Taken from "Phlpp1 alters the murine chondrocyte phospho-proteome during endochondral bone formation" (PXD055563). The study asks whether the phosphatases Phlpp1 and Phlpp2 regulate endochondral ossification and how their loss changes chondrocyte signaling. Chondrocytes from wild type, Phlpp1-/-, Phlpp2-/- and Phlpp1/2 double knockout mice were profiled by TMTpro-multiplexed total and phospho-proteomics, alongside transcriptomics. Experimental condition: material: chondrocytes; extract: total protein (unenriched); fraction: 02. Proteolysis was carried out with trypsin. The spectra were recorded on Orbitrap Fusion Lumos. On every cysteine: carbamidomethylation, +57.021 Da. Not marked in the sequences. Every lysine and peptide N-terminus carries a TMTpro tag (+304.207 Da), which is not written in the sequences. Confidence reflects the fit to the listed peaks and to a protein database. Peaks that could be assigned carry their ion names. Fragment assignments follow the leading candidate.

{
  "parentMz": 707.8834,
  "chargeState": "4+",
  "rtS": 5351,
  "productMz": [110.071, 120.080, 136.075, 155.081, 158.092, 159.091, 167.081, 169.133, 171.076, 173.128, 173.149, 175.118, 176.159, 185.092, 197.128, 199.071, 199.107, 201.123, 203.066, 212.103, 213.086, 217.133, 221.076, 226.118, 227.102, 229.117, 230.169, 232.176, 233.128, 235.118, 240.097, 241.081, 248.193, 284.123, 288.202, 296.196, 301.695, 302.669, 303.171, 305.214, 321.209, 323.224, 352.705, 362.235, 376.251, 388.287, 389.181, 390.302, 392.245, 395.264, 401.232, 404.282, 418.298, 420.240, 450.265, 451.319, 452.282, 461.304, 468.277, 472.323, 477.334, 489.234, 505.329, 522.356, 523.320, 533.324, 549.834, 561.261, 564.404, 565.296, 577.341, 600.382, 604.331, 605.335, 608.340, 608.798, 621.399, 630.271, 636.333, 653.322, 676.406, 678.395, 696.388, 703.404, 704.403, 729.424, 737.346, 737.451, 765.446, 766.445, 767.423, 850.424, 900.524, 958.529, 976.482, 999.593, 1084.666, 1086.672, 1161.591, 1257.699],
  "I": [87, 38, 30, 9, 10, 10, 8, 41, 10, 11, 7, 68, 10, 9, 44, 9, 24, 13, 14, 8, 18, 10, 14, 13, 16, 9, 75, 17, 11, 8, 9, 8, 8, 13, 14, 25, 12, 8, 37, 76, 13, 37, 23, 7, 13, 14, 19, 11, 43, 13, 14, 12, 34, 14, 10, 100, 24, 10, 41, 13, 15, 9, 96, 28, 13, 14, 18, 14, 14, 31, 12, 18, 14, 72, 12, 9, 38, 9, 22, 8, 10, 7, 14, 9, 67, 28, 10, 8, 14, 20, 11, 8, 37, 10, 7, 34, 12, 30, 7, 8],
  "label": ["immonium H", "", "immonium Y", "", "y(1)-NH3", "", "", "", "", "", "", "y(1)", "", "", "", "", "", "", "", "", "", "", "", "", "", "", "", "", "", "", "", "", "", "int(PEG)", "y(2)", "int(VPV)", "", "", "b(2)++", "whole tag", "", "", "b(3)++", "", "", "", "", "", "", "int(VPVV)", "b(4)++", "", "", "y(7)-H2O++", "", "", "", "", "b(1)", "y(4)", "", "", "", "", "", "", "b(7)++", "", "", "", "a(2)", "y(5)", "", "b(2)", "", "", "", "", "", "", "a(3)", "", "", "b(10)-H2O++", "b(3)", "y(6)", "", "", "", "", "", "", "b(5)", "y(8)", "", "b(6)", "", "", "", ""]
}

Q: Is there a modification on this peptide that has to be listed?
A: Modifications to report: none.

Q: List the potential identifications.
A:
#1 YHVPVVVVPEGSTSDTQEQAILR (confidence 99%)

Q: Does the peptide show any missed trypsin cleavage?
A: None were missed.